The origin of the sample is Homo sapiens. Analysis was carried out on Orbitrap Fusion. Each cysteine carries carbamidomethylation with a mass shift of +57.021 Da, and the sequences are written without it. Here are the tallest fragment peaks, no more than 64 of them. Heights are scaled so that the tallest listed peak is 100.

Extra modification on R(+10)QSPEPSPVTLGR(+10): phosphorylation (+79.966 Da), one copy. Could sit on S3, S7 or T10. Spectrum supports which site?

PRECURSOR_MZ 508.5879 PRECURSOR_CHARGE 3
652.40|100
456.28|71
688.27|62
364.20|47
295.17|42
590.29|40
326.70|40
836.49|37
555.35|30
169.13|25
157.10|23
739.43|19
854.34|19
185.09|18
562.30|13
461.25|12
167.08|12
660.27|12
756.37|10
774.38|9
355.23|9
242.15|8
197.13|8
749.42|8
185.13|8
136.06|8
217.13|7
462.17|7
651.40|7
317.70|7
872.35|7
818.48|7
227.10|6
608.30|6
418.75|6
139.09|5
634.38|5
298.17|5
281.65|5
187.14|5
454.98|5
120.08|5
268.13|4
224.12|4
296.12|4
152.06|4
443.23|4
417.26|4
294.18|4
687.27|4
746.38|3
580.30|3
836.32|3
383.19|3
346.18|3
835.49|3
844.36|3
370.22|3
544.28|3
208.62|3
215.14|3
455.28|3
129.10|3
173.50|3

It sits on S3: R(+10)QS(ph)PEPSPVTLGR(+10). The observation of b5 at 688.27, y7 at 739.43 and y8 at 836.49 is consistent with S3 and inconsistent with S7. A fit to y4 at 456.28, y6 at 652.40 and b5 at 688.27 is obtained with S3 and not with T10.

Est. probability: 0.99
Labelled peaks: [(185.13, "y1"), (242.15, "y2"), (355.23, "y3"), (456.28, "y4"), (555.35, "y5"), (652.40, "y6"), (326.70, "y6 2+"), (739.43, "y7"), (370.22, "y7 2+"), (836.49, "y8"), (418.75, "y8 2+"), (295.17, "b2"), (462.17, "b3"), (688.27, "b5"), (872.35, "b7"), (317.70, "y6-H2O 2+"), (818.48, "y8-H2O"), (139.09, "b2-H2O 2+"), (364.20, "b3-H3PO4"), (461.25, "b4-H3PO4"), (590.29, "b5-H3PO4"), (774.38, "b7-H3PO4"), (854.34, "b7-H2O"), (660.27, "a5"), (844.36, "a7"), (157.10, "int PS-CO"), (167.08, "int PS-H2O"), (169.13, "int PV-CO"), (185.09, "int PS"), (187.14, "int TL-CO"), (197.13, "int PV"), (215.14, "int TL"), (227.10, "int PE"), (298.17, "int PVT")]